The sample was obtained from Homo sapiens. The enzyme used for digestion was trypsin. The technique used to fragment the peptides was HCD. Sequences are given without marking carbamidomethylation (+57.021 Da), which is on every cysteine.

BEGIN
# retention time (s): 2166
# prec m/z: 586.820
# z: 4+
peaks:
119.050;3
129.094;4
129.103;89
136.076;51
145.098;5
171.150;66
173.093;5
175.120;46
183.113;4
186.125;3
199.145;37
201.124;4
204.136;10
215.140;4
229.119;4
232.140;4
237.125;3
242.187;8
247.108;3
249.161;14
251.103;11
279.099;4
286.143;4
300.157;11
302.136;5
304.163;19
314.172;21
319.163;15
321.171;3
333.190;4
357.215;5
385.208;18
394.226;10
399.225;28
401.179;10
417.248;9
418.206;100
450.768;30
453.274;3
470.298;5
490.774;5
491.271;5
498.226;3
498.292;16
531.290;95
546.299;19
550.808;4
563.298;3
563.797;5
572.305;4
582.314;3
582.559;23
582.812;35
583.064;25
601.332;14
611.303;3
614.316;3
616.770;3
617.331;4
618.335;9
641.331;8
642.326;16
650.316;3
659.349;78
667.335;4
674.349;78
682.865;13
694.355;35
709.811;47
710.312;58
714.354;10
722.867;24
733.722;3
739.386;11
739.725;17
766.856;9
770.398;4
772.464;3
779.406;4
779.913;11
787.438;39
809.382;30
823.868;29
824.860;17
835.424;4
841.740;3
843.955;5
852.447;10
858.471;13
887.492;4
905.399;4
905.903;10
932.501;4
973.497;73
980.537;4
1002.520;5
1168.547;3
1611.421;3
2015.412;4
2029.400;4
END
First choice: KAERFYGKYTAEIKQNLER, probability 99%
Modified residues: none; Intensity explained: 51%; Cleavages seen: 12 of 18; Species: Homo sapiens; Order not shown by the fragments: A2-G7, A11-E12
Labelled peaks: 175.120 (y1), 304.163 (y2), 417.248 (y3), 531.290 (y4), 659.349 (y5), 787.438 (y6), 394.226 (y6++), 450.768 (y7++), 550.808 (y9++), 601.332 (y10++), 682.865 (y11++), 739.386 (y18+++), 852.447 (b7), 980.537 (b8), 490.774 (b8++), 572.305 (b9++), 722.867 (b12++), 779.406 (b13++), 642.326 (y5-NH3), 321.171 (y5-H2O++), 674.349 (y11-NH3++), 183.113 (b2-NH3), 418.206 (b7-NH3++), 563.298 (b9-H2O++), 614.316 (b10-NH3++), 714.354 (b12-NH3++), 770.398 (b13-H2O++), 582.314 (precursor-H2O++++), 582.559 (precursor-NH3++++), 145.098 (TA-CO internal), 173.093 (TA internal), 186.125 (GK internal), 242.187 (IK internal), 302.136 (TAE internal), 314.172 (AEI internal), 136.076 (Imm-Y), 491.271 (b8++ M+1), 582.812 (precursor-NH3++++ M+1), 583.064 (precursor-NH3++++ M+2), 739.725 (y18+++ M+1)